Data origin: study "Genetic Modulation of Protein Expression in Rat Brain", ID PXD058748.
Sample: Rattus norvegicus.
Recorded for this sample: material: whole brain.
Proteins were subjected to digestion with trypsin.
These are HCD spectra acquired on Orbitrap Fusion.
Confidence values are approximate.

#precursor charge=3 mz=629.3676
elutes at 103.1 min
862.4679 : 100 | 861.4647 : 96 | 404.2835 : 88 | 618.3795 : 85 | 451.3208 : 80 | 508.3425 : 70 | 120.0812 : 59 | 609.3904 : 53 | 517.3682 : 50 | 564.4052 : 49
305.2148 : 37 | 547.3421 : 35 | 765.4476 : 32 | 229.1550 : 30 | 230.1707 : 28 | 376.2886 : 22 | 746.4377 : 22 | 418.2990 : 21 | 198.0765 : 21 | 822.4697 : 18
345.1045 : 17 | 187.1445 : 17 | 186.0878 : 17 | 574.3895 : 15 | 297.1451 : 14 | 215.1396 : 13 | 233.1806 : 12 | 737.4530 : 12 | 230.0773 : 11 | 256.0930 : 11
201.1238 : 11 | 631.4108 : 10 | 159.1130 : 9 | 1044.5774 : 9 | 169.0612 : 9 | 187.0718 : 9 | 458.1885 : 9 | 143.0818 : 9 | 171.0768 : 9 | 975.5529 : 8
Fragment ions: imm. F = 120.0812; cleaved tag = 305.2148; b1+ = 418.2990; y1+ = 451.3208; b2+ = 547.3421; y2+ = 564.4052; b3+ = 618.3795; a4+ = 737.4530; b4+ = 765.4476; b5+ = 822.4697
Rank 1: [+304.2071]-LEAFGQGESVLK[+304.2071] (99%)
Modified residues: a TMTpro tag on the N-terminus and a TMTpro tag on K12; Chemical formula: C73[13C]14H142N16[15N]4O25; Precursor error: +0.2 ppm; Explained intensity: 35%; Backbone bonds with an ion: 7 of 11; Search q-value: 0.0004; From protein: Misato mitochondrial distribution and morphology regulator 1 (Msto1, A0A8I6AIT8); Protein positions: 188-199; Precursor neutral mass: 1885.081 Da